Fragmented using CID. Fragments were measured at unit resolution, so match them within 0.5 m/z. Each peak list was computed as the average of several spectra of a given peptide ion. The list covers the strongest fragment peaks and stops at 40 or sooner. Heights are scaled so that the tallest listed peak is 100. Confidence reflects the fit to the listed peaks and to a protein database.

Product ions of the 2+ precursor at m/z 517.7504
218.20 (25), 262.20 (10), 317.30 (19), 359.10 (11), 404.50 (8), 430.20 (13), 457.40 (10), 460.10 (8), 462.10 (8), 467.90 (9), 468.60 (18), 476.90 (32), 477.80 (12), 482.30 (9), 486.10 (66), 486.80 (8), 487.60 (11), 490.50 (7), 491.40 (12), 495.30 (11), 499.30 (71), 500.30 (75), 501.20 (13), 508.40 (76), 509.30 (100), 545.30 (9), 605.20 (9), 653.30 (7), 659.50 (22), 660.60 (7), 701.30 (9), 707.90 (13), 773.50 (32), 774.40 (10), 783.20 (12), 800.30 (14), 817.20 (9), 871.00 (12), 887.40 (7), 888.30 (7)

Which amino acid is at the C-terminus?
Lysine, K.

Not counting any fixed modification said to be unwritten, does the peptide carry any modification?
Yes, this peptide carries oxidation on M1.

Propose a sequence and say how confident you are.
M[+15.9949]NNNDLVAK
Confidence: very high

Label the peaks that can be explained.
218.20 y2+; 262.20 b2+; 317.30 y3+; 359.10 b3-NH3+; 508.40 precursor-H2O++; 545.30 y5+; 605.20 b5+; 659.50 y6+; 660.60 y6+ M+1; 701.30 b6-NH3+; 773.50 y7+; 774.40 y7+ M+1; 800.30 b7-NH3+; 887.40 y8+

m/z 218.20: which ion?
The peak at m/z 218.20 is y2+: the last 2 residues (AK), charge 1+.